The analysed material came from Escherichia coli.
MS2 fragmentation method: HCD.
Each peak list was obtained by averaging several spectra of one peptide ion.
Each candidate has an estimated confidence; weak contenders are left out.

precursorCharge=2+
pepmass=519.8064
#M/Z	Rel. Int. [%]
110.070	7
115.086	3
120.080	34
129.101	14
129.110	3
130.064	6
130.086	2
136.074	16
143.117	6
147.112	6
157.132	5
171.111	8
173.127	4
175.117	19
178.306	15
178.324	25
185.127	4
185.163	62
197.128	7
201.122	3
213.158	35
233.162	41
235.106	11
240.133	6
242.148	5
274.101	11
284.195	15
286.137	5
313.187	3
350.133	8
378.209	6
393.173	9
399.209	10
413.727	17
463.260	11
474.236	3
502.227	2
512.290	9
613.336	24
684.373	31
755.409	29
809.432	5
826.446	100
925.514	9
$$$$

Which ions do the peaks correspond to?
175.117 is y1 +R, 399.209 is y3 +SH, 512.290 is y4 +L, 613.336 is y5 +T, 684.373 is y6 +A, 755.409 is y7 +A, 378.209 is y7++, 826.446 is y8 +A, 413.727 is y8++, 925.514 is y9 +V, 463.260 is y9++, 213.158 is b2 +IV, 284.195 is b3 +A, 185.163 is a2, 143.117 is int. VA-CO, 171.111 is int. VA, 173.127 is int. LS-CO, 201.122 is int. LS, 242.148 is int. VAA, 313.187 is int. VAAA, 110.070 is imm H, 129.110 is imm R

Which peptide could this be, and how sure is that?
IVAAATLSHR (very high)

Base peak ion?
The m/z 826.446 peak is y8, meaning the last 8 residues (AAATLSHR), charge 1+.